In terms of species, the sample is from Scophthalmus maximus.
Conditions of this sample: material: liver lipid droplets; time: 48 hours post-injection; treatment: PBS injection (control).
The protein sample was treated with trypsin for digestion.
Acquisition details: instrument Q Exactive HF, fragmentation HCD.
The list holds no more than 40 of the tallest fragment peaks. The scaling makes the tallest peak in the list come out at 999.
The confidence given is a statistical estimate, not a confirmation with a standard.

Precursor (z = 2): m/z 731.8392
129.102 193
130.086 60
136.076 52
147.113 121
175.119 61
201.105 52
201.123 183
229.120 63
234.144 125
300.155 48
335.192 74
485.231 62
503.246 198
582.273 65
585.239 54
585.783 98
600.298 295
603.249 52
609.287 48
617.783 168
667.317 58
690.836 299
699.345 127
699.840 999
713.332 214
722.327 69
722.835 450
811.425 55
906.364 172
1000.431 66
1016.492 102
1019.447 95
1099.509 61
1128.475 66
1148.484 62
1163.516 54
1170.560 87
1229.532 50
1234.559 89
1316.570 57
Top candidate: EVAM(+15.99)STETIQTSK with a sodium ion in place of a proton (+21.982 Da) (unlocalised)
How sure: 90%
Precursor neutral mass: 1461.664 Da
Peak assignments:
y1	147.113
y2	234.144
y3	335.192
y9	1016.492
y10	1163.516
y10++	582.273
y11	1234.559
y11++	617.783
y12++	667.317
b2	229.120
b3	300.155
b9	1000.431
b10	1128.475
b11	1229.532
b12	1316.570
y1-H2O	129.102
y1-NH3	130.086
y11-CH4SO	1170.560
y11-CH4SO++	585.783
a2	201.123
precursor-CH4SO++	699.840
precursor-H2O++	722.835